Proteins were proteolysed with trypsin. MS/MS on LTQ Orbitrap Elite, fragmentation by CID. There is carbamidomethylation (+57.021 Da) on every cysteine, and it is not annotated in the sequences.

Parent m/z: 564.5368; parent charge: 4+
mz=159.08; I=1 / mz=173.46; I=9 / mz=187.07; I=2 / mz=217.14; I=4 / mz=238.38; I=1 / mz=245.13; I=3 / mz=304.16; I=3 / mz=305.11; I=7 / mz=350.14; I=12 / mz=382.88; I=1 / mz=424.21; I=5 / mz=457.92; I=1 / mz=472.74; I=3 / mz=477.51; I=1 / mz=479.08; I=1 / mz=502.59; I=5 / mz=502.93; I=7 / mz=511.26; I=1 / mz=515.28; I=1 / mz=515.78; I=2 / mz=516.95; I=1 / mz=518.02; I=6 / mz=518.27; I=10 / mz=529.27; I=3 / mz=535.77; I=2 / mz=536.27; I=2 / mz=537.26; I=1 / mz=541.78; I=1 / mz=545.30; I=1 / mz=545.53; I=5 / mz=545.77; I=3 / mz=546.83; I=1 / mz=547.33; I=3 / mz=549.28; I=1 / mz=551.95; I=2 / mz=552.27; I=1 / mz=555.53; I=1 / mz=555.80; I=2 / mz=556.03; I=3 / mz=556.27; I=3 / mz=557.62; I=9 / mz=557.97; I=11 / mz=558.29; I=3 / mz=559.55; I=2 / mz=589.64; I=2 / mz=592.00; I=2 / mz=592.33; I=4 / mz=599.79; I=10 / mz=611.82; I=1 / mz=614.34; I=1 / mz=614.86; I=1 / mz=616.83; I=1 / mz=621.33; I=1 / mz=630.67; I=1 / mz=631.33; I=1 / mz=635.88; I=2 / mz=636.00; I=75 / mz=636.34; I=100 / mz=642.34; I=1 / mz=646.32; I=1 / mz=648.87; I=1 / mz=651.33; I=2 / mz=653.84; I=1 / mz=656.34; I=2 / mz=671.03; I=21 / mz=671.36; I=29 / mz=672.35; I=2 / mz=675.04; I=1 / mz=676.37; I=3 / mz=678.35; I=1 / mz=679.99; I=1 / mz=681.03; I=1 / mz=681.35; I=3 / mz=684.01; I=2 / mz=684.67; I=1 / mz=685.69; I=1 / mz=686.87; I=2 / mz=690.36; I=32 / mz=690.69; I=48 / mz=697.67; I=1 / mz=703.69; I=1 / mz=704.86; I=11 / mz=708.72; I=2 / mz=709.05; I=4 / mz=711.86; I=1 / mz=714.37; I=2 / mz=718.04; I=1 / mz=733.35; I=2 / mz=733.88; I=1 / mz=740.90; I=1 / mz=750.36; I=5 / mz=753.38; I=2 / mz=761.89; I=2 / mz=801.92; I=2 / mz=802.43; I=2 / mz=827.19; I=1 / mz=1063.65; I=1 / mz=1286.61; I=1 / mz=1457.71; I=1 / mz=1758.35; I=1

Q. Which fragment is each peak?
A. [(304.16, "y2 +ER"), (733.35, "y6"), (535.77, "y9++ +SIH"), (599.79, "y10++ +Q"), (656.34, "y11++ +I"), (704.86, "y12++ +P"), (502.59, "y13+++ +P"), (636.00, "y16+++ +PRF"), (690.36, "y17+++ +Y"), (518.02, "y17++++"), (187.07, "b2 +DA"), (350.14, "b3 +Y"), (750.36, "b6 +PRF"), (424.21, "b7++ +P"), (472.74, "b8++ +P"), (529.27, "b9++ +I"), (761.89, "b13++"), (651.33, "b17+++"), (159.08, "a2"), (502.93, "y13+++ isotope"), (518.27, "y17++++ isotope"), (536.27, "y9++ isotope"), (636.34, "y16+++ isotope"), (690.69, "y17+++ isotope")]

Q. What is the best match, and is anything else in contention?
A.
1) DAYPRFPPIQSIHVSQDER (0.99)